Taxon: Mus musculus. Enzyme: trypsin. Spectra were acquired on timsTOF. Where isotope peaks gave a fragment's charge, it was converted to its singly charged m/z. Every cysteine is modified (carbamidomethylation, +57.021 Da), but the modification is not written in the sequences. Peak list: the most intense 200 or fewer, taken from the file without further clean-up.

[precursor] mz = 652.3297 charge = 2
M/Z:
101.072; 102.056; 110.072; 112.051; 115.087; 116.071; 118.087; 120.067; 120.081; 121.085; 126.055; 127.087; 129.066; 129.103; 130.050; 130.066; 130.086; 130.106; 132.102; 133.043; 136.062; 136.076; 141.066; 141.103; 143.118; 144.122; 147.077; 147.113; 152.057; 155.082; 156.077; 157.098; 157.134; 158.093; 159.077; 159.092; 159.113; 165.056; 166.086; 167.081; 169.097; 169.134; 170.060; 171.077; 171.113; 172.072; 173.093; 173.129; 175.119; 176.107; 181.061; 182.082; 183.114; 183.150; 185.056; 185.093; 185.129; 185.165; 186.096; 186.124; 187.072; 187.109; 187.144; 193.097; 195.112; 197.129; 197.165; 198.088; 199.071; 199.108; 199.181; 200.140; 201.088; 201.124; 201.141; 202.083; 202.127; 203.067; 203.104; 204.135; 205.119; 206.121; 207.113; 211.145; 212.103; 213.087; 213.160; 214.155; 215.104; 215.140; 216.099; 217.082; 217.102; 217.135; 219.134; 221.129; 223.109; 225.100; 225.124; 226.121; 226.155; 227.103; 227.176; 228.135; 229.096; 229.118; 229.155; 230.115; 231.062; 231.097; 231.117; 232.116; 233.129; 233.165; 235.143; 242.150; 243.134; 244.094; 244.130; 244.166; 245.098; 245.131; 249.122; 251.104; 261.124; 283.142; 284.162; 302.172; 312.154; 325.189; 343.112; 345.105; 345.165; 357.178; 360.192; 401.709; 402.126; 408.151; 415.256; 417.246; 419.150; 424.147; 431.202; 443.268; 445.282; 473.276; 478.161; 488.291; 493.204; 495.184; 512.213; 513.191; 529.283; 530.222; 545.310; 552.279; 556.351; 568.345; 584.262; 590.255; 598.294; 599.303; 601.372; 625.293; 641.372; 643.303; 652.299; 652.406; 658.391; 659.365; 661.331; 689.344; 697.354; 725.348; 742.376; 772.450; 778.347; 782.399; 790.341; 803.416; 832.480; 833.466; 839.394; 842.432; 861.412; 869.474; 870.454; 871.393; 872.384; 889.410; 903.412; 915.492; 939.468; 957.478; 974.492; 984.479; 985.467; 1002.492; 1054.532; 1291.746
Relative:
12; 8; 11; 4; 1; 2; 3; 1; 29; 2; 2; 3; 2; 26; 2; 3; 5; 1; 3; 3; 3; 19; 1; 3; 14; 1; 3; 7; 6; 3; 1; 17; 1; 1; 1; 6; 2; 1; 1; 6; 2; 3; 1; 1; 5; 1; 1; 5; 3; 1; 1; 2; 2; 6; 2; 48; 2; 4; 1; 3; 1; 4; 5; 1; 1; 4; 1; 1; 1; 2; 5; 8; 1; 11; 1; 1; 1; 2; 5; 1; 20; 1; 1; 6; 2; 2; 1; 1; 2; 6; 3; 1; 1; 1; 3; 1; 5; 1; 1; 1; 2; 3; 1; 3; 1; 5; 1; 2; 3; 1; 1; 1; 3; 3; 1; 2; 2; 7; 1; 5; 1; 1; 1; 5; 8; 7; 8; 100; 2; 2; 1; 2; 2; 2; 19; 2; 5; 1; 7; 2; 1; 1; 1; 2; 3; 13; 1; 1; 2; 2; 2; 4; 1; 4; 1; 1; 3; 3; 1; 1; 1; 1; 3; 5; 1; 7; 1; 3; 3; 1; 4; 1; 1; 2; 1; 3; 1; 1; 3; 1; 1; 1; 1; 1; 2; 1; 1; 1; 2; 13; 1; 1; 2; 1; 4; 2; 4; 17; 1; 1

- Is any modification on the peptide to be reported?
  No reportable modification.

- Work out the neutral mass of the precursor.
  Multiplying (m/z − 1.00728) by 2 gives a neutral mass of 1302.645 Da.

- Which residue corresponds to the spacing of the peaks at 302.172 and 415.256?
  A gap of 113.084 fits leucine or isoleucine (L/I), residue mass 113.084.

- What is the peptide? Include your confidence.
  DDNGKPYVLPSV (very strong)

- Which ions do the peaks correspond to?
  118.087 [y(1)] | 136.076 [imm Y] | 187.109 [y(2)-18] | 203.067 [a(2)] | 205.119 [y(2)] | 206.121 [y(2) isotope] | 231.062 [b(2)] | 284.162 [y(3)-18] | 302.172 [y(3)] | 345.105 [b(3)] | 360.192 [int. PYV] | 402.126 [b(4)] | 415.256 [y(4)] | 473.276 [int. PYVL] | 488.291 [int. KPYV] | 512.213 [b(5)-18] | 513.191 [b(5)-17] | 530.222 [b(5)] | 790.341 [b(7)] | 861.412 [a(8)] | 871.393 [b(8)-18] | 872.384 [b(8)-17] | 889.410 [b(8)] | 974.492 [a(9)] | 984.479 [b(9)-18] | 985.467 [b(9)-17] | 1002.492 [b(9)]

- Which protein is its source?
  Aspartate aminotransferase, mitochondrial (Got2, P05202), residues 69 to 80.

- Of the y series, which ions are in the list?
  y1, y2, y3 and y4.

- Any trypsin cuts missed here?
  Missed sites: 0.